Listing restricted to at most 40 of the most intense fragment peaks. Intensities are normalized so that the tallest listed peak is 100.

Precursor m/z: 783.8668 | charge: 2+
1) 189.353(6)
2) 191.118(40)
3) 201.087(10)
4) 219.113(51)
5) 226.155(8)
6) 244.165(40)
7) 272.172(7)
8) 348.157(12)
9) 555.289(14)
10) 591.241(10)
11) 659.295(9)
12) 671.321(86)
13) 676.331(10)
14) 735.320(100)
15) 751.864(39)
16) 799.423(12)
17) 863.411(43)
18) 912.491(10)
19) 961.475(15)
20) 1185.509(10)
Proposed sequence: FAEENLKPM[Oxidation]C[Carbamidomethyl]SPK (confidence 99%)
Molecular formula: C67H107N17O22S2 | Explained intensity: 75% | Protein: Thioredoxin domain-containing protein (THAPSDRAFT_24932, B8CCU1) | Position in protein: 115-127 | Measured neutral mass: 1565.719 Da | Residues the ladder does not order: F1-A2, E4-N5, P8-S11, P12-K13
Peaks accounted for: {"y6": 735.320, "y6-CH4SO": 671.321, "b2": 219.113, "y7": 863.411, "a2": 191.118, "y2": 244.165, "b3": 348.157, "int(AE)": 201.087, "b5": 591.241, "y2-H2O": 226.155}

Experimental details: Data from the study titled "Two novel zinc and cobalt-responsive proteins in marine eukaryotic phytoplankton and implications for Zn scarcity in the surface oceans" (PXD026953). Experimental condition: organism: Thalassiosira pseudonana; strain: CCMP1335; material: whole cells; treatment: cobalt added (no zinc); time: log phase; medium: EDTA-buffered trace metal seawater medium. Protease for the digest: trypsin. Spectra from Q Exactive.